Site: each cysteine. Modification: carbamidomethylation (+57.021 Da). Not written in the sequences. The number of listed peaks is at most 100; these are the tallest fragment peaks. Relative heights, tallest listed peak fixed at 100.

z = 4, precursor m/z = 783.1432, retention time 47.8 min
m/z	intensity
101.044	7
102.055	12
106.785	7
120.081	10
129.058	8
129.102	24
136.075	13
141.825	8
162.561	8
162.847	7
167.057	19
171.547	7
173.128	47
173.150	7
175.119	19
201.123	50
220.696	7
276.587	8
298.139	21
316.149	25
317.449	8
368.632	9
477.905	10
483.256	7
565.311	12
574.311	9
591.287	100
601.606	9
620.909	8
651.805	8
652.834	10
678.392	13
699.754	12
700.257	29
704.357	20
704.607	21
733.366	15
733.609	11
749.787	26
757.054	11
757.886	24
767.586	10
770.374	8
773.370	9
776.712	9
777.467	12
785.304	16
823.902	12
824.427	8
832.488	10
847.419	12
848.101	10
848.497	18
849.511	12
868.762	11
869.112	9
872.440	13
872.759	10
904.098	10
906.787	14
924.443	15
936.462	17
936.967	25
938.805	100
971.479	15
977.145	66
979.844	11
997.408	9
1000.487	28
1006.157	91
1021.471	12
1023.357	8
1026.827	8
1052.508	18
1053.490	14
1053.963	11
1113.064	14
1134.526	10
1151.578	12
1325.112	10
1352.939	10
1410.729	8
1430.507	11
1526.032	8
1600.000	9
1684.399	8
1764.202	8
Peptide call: ISDPNFVKDLEEDLYELFKKDPGFDR
Assignment confidence: fairly confident
Mods: none; Bond coverage: 7 of 25; Source protein: Phosphatidylinositol 4-kinase type 2-alpha (PI4K2A, Q9BTU6); Protein's organism: Homo sapiens; Observed mass: 3128.544 Da; Order not fixed by the main ion series: P4-E11, E12-L14, Y15-D21, P22-D25
Fragment matches: 102.055 is immonium E, 120.081 is immonium F, 136.075 is immonium Y, 173.128 is a2+, 175.119 is y1+, 201.123 is b2+, 298.139 is b3-H2O+, 316.149 is b3+, 591.287 is y5+, 704.357 is y23++++, 704.607 is y23++++ iso1, 757.886 is y12++, 936.462 is y15++, 936.967 is y15++ iso1, 938.805 is y23+++, 977.145 is y24+++, 1006.157 is y25+++

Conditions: The sample is from Homo sapiens. The sample: clinical group: histologically normal; time: fetal; material: ovary; extract: basic reversed-phase peptide fractionation; method: basic reversed-phase fractionation, LTQ Orbitrap Velos; fraction: 15. Cleavage enzyme: trypsin. Fragmentation: HCD.